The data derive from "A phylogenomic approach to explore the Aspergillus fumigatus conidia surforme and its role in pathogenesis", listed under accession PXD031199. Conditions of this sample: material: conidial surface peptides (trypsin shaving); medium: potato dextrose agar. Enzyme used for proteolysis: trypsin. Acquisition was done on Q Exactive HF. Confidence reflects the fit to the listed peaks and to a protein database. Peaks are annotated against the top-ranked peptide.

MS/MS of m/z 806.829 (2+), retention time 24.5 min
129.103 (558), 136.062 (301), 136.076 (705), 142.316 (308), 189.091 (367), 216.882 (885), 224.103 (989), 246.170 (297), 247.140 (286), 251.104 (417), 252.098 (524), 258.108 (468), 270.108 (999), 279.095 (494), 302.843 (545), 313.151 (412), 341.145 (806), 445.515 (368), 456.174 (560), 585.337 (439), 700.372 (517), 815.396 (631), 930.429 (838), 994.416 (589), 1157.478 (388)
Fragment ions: 129.103 -> y1-H2O | 136.076 -> immonium Y | 252.098 -> b3-H2O | 258.108 -> int. AAD | 270.108 -> b3 | 313.151 -> a4 | 341.145 -> b4 | 456.174 -> b5 | 700.372 -> y6-CH4SO | 815.396 -> y7-CH4SO | 930.429 -> y8-CH4SO | 994.416 -> y8 | 1157.478 -> y9
Interpretation: [Gln->pyro-Glu]-QSAADYDDDM[Oxidation]QRAK (90%)
Modified residues: cyclisation to pyroglutamate on the N-terminus and oxidation on M10
Chemical formula: C64H97N19O28S
Monoisotopic mass: 1611.6471 Da
Matched intensity: 58%
Bonds covered: 4 of 13
Residues whose order the peaks leave open: Q1-A3, D7-K14